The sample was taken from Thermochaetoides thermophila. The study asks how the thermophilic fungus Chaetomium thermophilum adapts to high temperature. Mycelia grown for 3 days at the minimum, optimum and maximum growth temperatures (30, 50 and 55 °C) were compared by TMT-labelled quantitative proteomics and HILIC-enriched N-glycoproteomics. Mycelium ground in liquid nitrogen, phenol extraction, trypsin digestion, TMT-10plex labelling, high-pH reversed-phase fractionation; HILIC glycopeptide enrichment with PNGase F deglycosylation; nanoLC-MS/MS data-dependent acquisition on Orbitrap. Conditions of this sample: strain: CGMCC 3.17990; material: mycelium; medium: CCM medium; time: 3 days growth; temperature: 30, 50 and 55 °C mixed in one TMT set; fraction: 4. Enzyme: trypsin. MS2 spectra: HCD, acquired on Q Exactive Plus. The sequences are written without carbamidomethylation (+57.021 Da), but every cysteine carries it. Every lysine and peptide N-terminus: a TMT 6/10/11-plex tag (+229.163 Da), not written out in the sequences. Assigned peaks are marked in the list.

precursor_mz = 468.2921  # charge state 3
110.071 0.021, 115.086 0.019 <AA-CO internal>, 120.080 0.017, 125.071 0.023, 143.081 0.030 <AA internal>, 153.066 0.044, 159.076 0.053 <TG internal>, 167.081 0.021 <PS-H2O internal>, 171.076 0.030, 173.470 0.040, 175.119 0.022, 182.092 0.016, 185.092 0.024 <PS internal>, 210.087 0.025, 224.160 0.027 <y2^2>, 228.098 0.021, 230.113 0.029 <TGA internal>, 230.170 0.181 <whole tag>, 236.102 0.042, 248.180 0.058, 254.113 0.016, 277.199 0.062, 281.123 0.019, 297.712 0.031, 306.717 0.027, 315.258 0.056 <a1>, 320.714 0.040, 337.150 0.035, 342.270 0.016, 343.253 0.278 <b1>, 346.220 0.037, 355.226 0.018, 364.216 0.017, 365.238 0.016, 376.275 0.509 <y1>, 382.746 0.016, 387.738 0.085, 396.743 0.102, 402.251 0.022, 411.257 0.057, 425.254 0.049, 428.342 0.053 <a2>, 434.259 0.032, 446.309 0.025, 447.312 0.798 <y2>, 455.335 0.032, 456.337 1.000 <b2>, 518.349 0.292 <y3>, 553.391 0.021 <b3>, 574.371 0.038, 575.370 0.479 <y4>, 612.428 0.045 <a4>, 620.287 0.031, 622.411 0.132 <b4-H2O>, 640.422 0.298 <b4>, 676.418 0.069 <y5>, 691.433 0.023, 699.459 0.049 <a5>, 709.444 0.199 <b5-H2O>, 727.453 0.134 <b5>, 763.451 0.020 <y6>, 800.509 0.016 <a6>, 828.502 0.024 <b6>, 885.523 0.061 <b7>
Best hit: IIPSSTGAAK
P(correct): 99%
Calculated mass: 1401.8597 Da | Backbone bonds with an ion: 9 of 9 | Protein: Glyceraldehyde-3-phosphate dehydrogenase (CTHT_0004880, G0RXZ8) | Taxon: Chaetomium thermophilum | Specificity: one end was not made by the enzyme | Order not fixed by the main ion series: none